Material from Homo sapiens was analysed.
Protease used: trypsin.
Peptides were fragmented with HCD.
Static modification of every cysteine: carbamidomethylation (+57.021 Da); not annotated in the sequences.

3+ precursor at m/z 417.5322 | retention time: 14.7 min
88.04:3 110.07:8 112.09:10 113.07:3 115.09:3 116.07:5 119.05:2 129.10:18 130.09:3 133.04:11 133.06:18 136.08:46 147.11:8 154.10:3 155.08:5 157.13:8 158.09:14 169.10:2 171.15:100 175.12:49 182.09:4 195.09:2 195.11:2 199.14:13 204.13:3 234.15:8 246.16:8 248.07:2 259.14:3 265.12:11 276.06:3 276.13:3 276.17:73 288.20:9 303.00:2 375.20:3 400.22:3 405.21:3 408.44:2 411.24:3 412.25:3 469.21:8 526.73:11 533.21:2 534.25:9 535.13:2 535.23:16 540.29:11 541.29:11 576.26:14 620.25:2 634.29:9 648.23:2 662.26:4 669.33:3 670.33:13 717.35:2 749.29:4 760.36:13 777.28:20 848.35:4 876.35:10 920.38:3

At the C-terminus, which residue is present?
Arginine, written R.

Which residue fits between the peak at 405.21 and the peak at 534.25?
Difference 129.04, in line with glutamate (E) (residue mass 129.04).

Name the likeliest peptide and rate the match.
VVDCSREETR, probability 99%

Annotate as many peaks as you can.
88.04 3 imm D
110.07 8 unassigned
112.09 10 imm R-NH3
113.07 3 unassigned
115.09 3 unassigned
116.07 5 unassigned
119.05 2 unassigned
129.10 18 unassigned
130.09 3 unassigned
133.04 11 imm C(cam)
133.06 18 unassigned
136.08 46 unassigned
147.11 8 unassigned
154.10 3 unassigned
155.08 5 unassigned
157.13 8 unassigned
158.09 14 y1-NH3+
169.10 2 unassigned
171.15 100 a2+
175.12 49 y1+
182.09 4 unassigned
195.09 2 unassigned
195.11 2 unassigned
199.14 13 b2+
204.13 3 unassigned
234.15 8 unassigned
246.16 8 unassigned
248.07 2 unassigned
259.14 3 y2-NH3+
265.12 11 unassigned
276.06 3 internal-DC
276.13 3 unassigned
276.17 73 y2+
288.20 9 unassigned
303.00 2 unassigned
375.20 3 unassigned
400.22 3 unassigned
405.21 3 y3+
408.44 2 unassigned
411.24 3 unassigned
412.25 3 unassigned
469.21 8 y7++
526.73 11 y8++
533.21 2 internal-CSRE
534.25 9 y4+
535.13 2 unassigned
535.23 16 unassigned
540.29 11 unassigned
541.29 11 unassigned
576.26 14 y9++
620.25 2 unassigned
634.29 9 unassigned
648.23 2 unassigned
662.26 4 unassigned
669.33 3 unassigned
670.33 13 unassigned
717.35 2 unassigned
749.29 4 unassigned
760.36 13 y6-NH3+
777.28 20 unassigned
848.35 4 unassigned
876.35 10 unassigned
920.38 3 y7-NH3+

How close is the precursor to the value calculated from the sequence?
Computed m/z 417.5313, giving +2.1 ppm error.

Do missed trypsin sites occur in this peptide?
1 missed, following R6.

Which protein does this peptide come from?
High affinity cationic amino acid transporter 1 (SLC7A1, P30825), residues 18 to 27.